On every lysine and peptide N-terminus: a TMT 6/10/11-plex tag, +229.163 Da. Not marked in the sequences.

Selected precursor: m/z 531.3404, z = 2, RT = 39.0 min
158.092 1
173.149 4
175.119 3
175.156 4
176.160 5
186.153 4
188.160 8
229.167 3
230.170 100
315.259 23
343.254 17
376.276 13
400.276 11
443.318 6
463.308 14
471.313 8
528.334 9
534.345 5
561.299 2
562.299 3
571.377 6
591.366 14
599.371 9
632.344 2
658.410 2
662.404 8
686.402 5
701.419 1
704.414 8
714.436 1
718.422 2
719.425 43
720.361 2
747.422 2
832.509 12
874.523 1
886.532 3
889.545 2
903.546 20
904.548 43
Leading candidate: IGAGASK (0.99)
Elemental formula: C41[13C]8H86N10[15N]2O13
Precursor error: +1.5 ppm
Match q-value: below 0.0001
Organism: Homo sapiens
Neutral mass: 1060.666 Da
Residues whose order the peaks leave open: none
Peak assignments: {"230.170": "intact tag", "719.425": "y6", "315.259": "a1", "343.254": "b1", "591.366": "y4", "463.308": "y2", "376.276": "y1", "400.276": "b2", "599.371": "b5", "528.334": "b4", "471.313": "b3", "662.404": "y5", "443.318": "a3", "571.377": "a5", "534.345": "y3", "686.402": "b6", "658.410": "a6", "701.419": "y6-H2O"}

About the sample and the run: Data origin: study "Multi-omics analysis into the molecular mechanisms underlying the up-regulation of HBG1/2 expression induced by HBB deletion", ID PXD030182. Species: Homo sapiens. Recorded for this sample: strain: HUDEP2; material: cells; mixed conditions: wild type and HBB knockout. Enzyme used for proteolysis: trypsin. MS instrument: LTQ Orbitrap | fragmentation: HCD.